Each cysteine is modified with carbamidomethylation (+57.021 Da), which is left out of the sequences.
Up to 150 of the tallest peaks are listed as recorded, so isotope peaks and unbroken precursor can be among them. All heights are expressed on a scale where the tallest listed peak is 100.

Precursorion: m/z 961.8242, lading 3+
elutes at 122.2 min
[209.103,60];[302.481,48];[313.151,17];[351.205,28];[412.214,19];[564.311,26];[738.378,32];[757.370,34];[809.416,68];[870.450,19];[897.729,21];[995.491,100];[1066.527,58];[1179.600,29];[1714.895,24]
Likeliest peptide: STFNNTIVSITDPSGAVIAWASSGGVGFK [0.90]
Modifications: none | Error: +2.0 ppm | Share of listed intensity explained: 61% | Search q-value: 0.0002 | From protein: 30S ribosomal protein S11 (rpsK, A0ACD4B3U1) | Precursor neutral mass: 2882.451 Da | Order not shown by the fragments: S1-V17, G24-V26, G27-K29
Peak annotations: 313.151 (internal-PSGA) | 351.205 (y3) | 564.311 (y6) | 738.378 (y8) | 809.416 (y9) | 995.491 (y10) | 1066.527 (y11) | 1179.600 (y12)

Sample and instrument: Sample organism: Microbacterium sp. The study examines the proteome of Microbacterium sp. HG3 exposed to 10 µM uranyl nitrate compared with unexposed control cultures. Samples were taken 30 min, 4 h and 24 h after exposure, and spectra were searched against a protein database derived from the strain's complete genome. enzyme=trypsin. Run on Q Exactive HF.